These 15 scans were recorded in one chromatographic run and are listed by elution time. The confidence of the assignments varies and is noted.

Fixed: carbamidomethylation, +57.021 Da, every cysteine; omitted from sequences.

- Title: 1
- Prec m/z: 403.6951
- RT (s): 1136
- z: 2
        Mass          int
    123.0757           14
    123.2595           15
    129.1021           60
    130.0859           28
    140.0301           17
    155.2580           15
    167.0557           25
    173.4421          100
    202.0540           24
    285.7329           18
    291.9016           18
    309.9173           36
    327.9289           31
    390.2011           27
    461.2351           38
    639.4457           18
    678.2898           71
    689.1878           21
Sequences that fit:
1. KGCAGGEK, fairly high
Share of listed intensity explained: 39%; Bonds covered: 3 of 7
Ions assigned: 390.20 is y4+, 461.24 is y5+, 678.29 is y7+, 129.10 is y1-H2O+, 130.09 is y1-NH3+

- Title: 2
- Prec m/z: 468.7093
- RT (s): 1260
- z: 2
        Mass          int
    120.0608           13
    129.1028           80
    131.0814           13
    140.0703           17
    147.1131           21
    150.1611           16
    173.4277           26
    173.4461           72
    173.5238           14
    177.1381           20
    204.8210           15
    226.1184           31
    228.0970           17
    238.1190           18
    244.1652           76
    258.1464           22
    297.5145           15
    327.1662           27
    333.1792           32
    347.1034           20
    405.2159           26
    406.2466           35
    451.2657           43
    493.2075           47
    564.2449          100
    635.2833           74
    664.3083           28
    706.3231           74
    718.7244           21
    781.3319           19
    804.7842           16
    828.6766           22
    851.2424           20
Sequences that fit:
1. ETAAACGEK, high
Share of listed intensity explained: 43%; Bonds covered: 6 of 8; Protein's organism: Mus musculus
Ions assigned: 147.11 is y1+, 333.18 is y3+, 493.21 is y4+, 564.24 is y5+, 635.28 is y6+, 706.32 is y7+, 129.10 is y1-H2O+, 258.15 is y2-H2O+, 347.10 is CGE internal

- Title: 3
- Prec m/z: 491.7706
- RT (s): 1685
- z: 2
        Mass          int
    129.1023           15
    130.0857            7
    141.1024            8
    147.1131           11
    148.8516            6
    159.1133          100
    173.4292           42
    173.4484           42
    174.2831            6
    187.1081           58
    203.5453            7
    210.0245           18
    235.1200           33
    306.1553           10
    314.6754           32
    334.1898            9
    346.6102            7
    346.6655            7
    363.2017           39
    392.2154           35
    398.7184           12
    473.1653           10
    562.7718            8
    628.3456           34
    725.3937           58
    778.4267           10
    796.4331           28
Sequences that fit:
1. SVAPHVSASK, high
Share of listed intensity explained: 75%; Bonds covered: 5 of 9; Protein's organism: Mus musculus
Ions assigned: 147.11 is y1+, 392.22 is y4+, 628.35 is y6+, 314.68 is y6++, 725.39 is y7+, 363.20 is y7++, 796.43 is y8+, 398.72 is y8++, 187.11 is b2+, 129.10 is y1-H2O+, 130.09 is y1-NH3+, 778.43 is y8-H2O+, 159.11 is a2+, 235.12 is PH internal, 306.16 is APH internal, 334.19 is PHV internal

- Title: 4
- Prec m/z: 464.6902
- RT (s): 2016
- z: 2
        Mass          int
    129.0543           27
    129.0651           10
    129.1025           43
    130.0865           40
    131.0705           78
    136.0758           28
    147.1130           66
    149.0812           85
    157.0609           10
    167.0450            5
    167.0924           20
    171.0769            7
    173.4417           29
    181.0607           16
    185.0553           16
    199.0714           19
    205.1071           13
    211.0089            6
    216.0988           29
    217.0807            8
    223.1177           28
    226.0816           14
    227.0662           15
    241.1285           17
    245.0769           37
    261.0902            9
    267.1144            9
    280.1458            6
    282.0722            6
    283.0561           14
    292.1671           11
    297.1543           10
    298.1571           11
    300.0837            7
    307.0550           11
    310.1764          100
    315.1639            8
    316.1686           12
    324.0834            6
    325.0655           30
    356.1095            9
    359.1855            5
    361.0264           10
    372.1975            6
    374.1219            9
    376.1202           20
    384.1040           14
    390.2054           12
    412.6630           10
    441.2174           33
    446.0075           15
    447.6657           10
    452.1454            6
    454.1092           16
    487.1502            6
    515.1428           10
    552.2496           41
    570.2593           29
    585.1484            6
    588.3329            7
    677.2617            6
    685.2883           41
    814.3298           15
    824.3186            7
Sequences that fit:
1. NEDEMYK, high
Share of listed intensity explained: 43%; Bonds covered: 6 of 6; Protein's organism: Mus musculus
Ions assigned: 147.11 is y1+, 310.18 is y2+, 441.22 is y3+, 570.26 is y4+, 685.29 is y5+, 814.33 is y6+, 129.10 is y1-H2O+, 130.09 is y1-NH3+, 292.17 is y2-H2O+, 552.25 is y4-H2O+, 226.08 is b2-H2O+, 227.07 is b2-NH3+, 216.10 is a2+, 356.11 is EDE-H2O internal, 374.12 is EDE internal, 376.12 is DEM internal, 136.08 is Y immonium

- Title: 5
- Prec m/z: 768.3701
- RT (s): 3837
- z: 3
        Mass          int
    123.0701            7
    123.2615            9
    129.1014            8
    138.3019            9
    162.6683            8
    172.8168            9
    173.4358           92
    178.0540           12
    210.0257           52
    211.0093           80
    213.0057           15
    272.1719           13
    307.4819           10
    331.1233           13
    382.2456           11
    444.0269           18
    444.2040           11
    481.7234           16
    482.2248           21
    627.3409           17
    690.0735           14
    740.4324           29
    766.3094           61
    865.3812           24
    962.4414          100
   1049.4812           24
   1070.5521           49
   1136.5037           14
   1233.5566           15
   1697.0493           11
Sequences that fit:
1. KLGNDVISQDPSSPVSCNTER, fairly high
Share of listed intensity explained: 47%; Bonds covered: 8 of 20; Protein's organism: Mus musculus
Ions assigned: 766.31 is y6+, 865.38 is y7+, 962.44 is y8+, 481.72 is y8++, 1049.48 is y9+, 1136.50 is y10+, 1233.56 is y11+, 627.34 is b6+, 740.43 is b7+, 1070.55 is b10+, 331.12 is SQD internal

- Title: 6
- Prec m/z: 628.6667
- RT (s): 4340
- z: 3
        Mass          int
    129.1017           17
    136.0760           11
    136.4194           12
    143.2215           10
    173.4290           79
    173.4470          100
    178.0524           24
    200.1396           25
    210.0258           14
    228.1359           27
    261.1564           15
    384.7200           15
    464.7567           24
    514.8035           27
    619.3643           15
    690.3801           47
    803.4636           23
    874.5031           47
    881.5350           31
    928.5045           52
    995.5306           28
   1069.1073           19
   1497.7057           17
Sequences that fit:
1. DHKDNLTSVALSQTLNK, fairly high
Share of listed intensity explained: 22%; Bonds covered: 4 of 16; Protein's organism: Mus musculus
Ions assigned: 261.16 is y2+, 690.38 is y6+, 803.46 is y7+, 874.50 is y8+, 129.10 is y1-H2O+

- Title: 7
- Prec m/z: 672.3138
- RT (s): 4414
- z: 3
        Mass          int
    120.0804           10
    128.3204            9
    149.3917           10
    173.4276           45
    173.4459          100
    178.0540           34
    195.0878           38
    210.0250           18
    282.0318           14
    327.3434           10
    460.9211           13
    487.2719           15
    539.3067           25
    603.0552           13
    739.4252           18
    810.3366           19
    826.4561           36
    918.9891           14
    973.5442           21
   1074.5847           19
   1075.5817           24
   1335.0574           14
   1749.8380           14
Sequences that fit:
1. GHIDEEEMTFSSLHQVR, fairly high
Share of listed intensity explained: 42%; Bonds covered: 7 of 16; Protein's organism: Mus musculus
Ions assigned: 539.31 is y4+, 739.43 is y6+, 826.46 is y7+, 973.54 is y8+, 487.27 is y8++, 1074.58 is y9+, 195.09 is b2+, 810.34 is b7+, 120.08 is F immonium, 1075.58 is y9+ isotope

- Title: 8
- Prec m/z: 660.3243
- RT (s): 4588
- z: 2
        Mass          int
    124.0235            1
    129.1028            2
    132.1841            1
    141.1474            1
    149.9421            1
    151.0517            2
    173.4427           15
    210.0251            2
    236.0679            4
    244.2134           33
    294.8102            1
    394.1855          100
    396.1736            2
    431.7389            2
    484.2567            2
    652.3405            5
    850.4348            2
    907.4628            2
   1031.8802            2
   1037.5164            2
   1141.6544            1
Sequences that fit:
1. EPWGPTPAPPDR, fairly high
Share of listed intensity explained: 6%; Bonds covered: 4 of 11
Ions assigned: 484.26 is y4+, 652.34 is y6+, 850.43 is y8+, 907.46 is y9+

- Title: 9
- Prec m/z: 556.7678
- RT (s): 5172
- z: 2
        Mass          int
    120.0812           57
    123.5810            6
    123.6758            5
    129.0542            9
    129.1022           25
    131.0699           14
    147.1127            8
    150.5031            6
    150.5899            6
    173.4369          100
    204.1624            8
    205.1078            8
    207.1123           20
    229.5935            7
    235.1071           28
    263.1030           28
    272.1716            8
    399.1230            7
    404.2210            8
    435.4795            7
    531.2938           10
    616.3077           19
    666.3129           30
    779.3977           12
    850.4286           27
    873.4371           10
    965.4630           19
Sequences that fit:
1. FDAIDQEFK, high
Share of listed intensity explained: 48%; Bonds covered: 5 of 8; Protein's organism: Mus musculus
Ions assigned: 147.11 is y1+, 666.31 is y5+, 779.40 is y6+, 850.43 is y7+, 965.46 is y8+, 263.10 is b2+, 129.10 is y1-H2O+, 235.11 is a2+, 120.08 is F immonium

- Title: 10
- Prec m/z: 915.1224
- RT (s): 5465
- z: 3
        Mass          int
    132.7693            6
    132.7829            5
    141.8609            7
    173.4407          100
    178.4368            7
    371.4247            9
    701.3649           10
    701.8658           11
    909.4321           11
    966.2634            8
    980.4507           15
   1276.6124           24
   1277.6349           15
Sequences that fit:
1. ISEEQQQLQQALAPAQASSSSSTPTR, low
Ions assigned: 909.43 is y9+, 980.45 is y10+, 1276.61 is y13+

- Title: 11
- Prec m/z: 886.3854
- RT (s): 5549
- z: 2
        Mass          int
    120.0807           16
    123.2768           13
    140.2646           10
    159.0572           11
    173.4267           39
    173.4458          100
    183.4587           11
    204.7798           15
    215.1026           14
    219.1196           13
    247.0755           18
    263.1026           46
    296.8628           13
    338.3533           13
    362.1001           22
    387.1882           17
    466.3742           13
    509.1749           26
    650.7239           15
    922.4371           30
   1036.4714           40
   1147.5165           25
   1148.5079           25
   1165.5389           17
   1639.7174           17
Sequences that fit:
1. FDMDVQNFNEQQEK, fairly high
Share of listed intensity explained: 38%; Bonds covered: 4 of 13
Ions assigned: 922.44 is y7+, 1036.47 is y8+, 263.10 is b2+, 509.17 is b4+, 387.19 is y3-NH3+, 1147.52 is y9-NH3+, 362.10 is DMD internal, 120.08 is F immonium

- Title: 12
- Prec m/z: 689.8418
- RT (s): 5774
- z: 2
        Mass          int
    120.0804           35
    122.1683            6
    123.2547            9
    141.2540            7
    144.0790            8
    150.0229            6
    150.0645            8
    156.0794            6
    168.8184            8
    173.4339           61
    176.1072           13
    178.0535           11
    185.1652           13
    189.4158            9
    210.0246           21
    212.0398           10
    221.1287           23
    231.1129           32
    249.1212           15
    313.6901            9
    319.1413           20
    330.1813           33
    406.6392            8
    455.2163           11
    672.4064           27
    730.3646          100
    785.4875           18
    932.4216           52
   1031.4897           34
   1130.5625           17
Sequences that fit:
1. FTVVSDPLDEEK, fairly high
Share of listed intensity explained: 56%; Bonds covered: 4 of 11; Protein's organism: Mus musculus
Ions assigned: 730.36 is y6+, 932.42 is y8+, 1031.49 is y9+, 1130.56 is y10+, 249.12 is b2+, 231.11 is b2-H2O+, 330.18 is b3-H2O+, 221.13 is a2+, 455.22 is PLDE internal, 120.08 is F immonium

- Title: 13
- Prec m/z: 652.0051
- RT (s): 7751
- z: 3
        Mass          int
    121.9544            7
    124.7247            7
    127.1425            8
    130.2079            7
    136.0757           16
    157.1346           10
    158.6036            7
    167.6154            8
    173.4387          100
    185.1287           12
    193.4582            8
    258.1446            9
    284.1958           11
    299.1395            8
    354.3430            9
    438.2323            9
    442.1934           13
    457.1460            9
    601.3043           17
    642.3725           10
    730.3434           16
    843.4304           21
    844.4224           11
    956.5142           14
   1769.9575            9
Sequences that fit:
1. LAVLCPSQELLEYYQK, fairly high
Share of listed intensity explained: 41%; Bonds covered: 7 of 15; Protein's organism: Mus musculus
Ions assigned: 438.23 is y3+, 601.30 is y4+, 730.34 is y5+, 843.43 is y6+, 956.51 is y7+, 185.13 is b2+, 284.20 is b3+, 258.14 is y2-NH3+, 157.13 is a2+, 442.19 is PSQE internal, 136.08 is Y immonium

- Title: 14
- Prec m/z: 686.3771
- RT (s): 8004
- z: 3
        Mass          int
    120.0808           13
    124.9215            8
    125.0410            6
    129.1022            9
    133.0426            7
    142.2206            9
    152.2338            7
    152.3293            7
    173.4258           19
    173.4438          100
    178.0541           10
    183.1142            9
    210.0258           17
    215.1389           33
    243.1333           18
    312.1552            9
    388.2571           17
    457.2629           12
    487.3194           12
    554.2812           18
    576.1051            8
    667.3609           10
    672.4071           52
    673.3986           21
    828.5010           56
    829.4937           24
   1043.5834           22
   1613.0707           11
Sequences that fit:
1. EIVTEIESISQGVGQVQLK, fairly high
Share of listed intensity explained: 45%; Bonds covered: 6 of 18; Protein's organism: Mus musculus
Ions assigned: 388.26 is y3+, 487.32 is y4+, 672.41 is y6+, 828.50 is y8+, 1043.58 is y10+, 243.13 is b2+, 129.10 is y1-H2O+, 554.28 is b5-H2O+, 667.36 is b6-H2O+, 215.14 is a2+

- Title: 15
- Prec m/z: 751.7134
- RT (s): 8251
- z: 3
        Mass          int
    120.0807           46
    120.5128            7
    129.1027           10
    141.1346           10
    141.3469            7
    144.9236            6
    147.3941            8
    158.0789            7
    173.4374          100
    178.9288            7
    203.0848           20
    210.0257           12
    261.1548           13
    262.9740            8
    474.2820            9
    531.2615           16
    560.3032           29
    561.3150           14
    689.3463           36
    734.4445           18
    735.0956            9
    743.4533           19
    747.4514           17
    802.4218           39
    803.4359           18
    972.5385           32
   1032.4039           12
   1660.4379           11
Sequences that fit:
1. MAVTQPNSSFFAGILEGELNK, fairly high
Share of listed intensity explained: 45%; Bonds covered: 7 of 20; Protein's organism: Mus musculus
Ions assigned: 261.15 is y2+, 560.30 is y5+, 689.35 is y6+, 802.42 is y7+, 972.54 is y9+, 203.08 is b2+, 531.26 is b5+, 129.10 is y1-H2O+, 120.08 is F immonium

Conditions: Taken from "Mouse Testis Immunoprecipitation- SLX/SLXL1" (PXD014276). Material from Mus musculus was analysed. Immunoprecipitation of SLX/SLXL1 from mouse testis lysate followed by mass spectrometry. Testes from wild type, Slx knockout, Slxl1 knockout and double knockout males were compared to identify interacting proteins. Sample details: material: testis lysate; treatment: SLX/SLXL1 antibody immunoprecipitation. Digested with trypsin. MS/MS fragmentation: HCD.